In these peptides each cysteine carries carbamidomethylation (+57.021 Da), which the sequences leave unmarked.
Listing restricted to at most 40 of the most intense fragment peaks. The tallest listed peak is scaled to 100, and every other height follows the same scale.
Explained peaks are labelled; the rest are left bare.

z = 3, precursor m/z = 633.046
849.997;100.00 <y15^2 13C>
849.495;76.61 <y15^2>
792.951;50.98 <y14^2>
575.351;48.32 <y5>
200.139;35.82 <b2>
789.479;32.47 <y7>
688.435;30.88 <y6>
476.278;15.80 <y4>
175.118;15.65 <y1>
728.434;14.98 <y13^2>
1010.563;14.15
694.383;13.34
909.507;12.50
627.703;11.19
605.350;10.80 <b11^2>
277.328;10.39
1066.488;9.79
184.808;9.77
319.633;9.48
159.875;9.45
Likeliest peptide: AKIERPGKDLTIVTLSR
Match confidence: very high, 99%
Modifications: none; Elemental formula: C83H149N25O25; Theoretical neutral mass: 1896.1156 Da; Precursor neutral mass: 1896.116 Da; Order not fixed by the main ion series: A1-K2, R5-L10, T14-S16

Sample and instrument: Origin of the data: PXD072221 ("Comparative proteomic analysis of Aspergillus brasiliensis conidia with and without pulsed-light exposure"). Source species: Aspergillus brasiliensis CBS 101740. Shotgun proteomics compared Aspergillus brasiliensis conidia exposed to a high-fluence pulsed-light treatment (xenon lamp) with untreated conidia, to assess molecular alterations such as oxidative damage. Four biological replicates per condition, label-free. The sample: strain: CBS 101740; material: conidia; treatment: pulsed light; dose: 1.24 J/cm2. Enzyme: trypsin. Spectrometer: Q Exactive HF.